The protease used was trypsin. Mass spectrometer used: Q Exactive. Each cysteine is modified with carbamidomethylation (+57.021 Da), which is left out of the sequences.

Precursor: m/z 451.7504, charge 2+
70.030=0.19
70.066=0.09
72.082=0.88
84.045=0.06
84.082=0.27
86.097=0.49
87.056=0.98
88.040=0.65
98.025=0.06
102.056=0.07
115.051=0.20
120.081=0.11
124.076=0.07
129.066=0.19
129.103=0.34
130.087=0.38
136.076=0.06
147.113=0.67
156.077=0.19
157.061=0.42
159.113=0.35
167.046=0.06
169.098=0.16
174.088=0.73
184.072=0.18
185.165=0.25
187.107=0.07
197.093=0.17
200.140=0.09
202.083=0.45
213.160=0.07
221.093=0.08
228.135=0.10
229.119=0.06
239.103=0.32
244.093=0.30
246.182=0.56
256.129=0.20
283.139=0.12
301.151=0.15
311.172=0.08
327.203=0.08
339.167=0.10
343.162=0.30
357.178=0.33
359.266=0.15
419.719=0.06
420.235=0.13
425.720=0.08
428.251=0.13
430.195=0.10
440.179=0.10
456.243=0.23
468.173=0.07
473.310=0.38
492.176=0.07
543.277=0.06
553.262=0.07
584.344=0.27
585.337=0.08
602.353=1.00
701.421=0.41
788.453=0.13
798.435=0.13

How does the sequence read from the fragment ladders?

For the precursor at m/z 451.7504 in charge state 2+, the neutral mass is 901.486 Da.

Beginning at water plus a proton (19.018), read the y ions from the C-terminus:
y1 147.113: +128.095 = K
y2 246.182: +99.069 = V
y3 359.266: +113.084 = L/I
y4 473.310: +114.044 = N
y5 602.353: +129.043 = E
y6 701.421: +99.068 = V
y7 788.453: +87.032 = S
MH+ minus the last y ion: 114.04 = N

Reading the b ions from the N-terminus, with a proton (1.007) as the start:
b2 202.083: +201.076 = a gap that could be N + S
b3 301.151: +99.068 = V
b4 430.195: +129.044 = E

NSVENIVK, calculated mass 901.487 Da, is the peptide that was matched. The masses do not tell L from I, so that choice is not read from the ladders.

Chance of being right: 99%
Assigned peaks: 72.082 = immonium V | 84.045 = immonium E-H2O | 84.082 = immonium K-NH3 | 86.097 = immonium L/I | 87.056 = a1 | 102.056 = immonium E | 129.103 = y1-H2O | 130.087 = y1-NH3 | 147.113 = y1 | 159.113 = internal SV-CO | 169.098 = internal SV-H2O | 174.088 = a2 | 184.072 = b2-H2O | 185.165 = internal IV-CO | 187.107 = internal SV | 200.140 = internal NI-CO | 202.083 = b2 | 213.160 = internal IV | 228.135 = internal NI | 229.119 = internal VE | 244.093 = internal EN | 246.182 = y2 | 283.139 = b3-H2O | 301.151 = b3 | 327.203 = internal NIV | 339.167 = internal ENI-H2O | 343.162 = internal VEN | 357.178 = internal ENI | 359.266 = y3 | 430.195 = b4 | 456.243 = internal VENI | 473.310 = y4 | 584.344 = y5-H2O | 602.353 = y5 | 701.421 = y6 | 788.453 = y7